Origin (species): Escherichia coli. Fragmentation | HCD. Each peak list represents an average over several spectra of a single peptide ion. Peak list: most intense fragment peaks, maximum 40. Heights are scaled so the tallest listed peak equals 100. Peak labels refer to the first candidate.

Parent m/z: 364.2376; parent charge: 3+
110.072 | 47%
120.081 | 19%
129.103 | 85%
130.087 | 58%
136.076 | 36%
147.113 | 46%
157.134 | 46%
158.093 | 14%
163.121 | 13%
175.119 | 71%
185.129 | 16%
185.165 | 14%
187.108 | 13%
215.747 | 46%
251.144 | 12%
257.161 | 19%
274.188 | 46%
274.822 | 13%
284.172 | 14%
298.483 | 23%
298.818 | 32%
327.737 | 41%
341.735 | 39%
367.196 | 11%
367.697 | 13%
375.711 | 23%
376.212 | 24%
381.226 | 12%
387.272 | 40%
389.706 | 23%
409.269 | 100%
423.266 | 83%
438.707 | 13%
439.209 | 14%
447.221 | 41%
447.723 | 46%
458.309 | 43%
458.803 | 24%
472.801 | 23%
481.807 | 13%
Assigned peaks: 147.11 [y_1+] | 481.81 [y_9++] | 423.27 [b_8++] | 472.80 [b_9++] | 129.10 [y_1-H2O+] | 130.09 [y_1-NH3+] | 376.21 [y_3-NH3+] | 120.08 [F immonium]
Shortlist:
* KGKLGITFVK: low, 60%
* KGKILFVGTK: very low, 30%